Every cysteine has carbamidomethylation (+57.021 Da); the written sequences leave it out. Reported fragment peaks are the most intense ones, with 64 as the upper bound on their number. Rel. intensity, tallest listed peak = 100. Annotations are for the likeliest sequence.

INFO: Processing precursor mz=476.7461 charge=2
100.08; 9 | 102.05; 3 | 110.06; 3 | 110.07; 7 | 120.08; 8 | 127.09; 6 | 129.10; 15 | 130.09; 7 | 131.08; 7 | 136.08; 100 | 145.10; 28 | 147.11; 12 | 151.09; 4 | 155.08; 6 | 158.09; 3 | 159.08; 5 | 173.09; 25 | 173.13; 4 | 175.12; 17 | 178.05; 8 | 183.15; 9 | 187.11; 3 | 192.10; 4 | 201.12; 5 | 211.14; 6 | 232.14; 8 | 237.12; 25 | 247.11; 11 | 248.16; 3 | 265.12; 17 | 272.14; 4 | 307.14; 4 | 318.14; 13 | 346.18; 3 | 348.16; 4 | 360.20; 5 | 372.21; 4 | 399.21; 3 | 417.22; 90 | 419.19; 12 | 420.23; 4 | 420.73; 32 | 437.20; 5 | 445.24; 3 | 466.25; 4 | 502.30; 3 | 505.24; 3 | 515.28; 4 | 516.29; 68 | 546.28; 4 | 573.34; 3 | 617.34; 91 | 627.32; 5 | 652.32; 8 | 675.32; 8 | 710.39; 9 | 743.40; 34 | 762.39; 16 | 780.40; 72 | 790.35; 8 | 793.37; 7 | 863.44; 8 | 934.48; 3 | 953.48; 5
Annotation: y1 (175.12) | y2 (232.14) | y3 (360.20) | y4 (417.22) | y5 (516.29) | y6 (617.34) | y7 (780.40) | b2 (173.09) | b4 (437.20) | y1-NH3 (158.09) | y4-H2O (399.21) | y7-H2O (762.39) | y8-H2O (863.44) | b2-H2O (155.08) | b3-H2O (318.14) | b4-H2O (419.19) | a2 (145.10) | internal-TV-CO (173.13) | internal-TV (201.12) | internal-TY-CO (237.12) | internal-TY-H2O (247.11) | internal-TY (265.12) | immonium Y (136.08)
Sequences that fit:
1. ATYTVGQGR - high
Mods: none
Calculated mass: 951.4774 Da
Precursor error: +0.3 ppm
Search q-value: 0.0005
Observed mass: 951.478 Da
Residues whose order the peaks leave open: A1-T2

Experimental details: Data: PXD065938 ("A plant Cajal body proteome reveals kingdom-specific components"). Material from Nicotiana benthamiana was analysed. Sample details: material: leaf nuclear fractions and isolated Cajal bodies; extract: fluorescence-activated sorted nuclei and particles, crosslink reversed; method: label-free, Orbitrap Exploris 480, top20 HCD; pooled peak list. Digestion enzyme: trypsin. Fragments with a clear isotope pattern were recalculated as singly charged ions.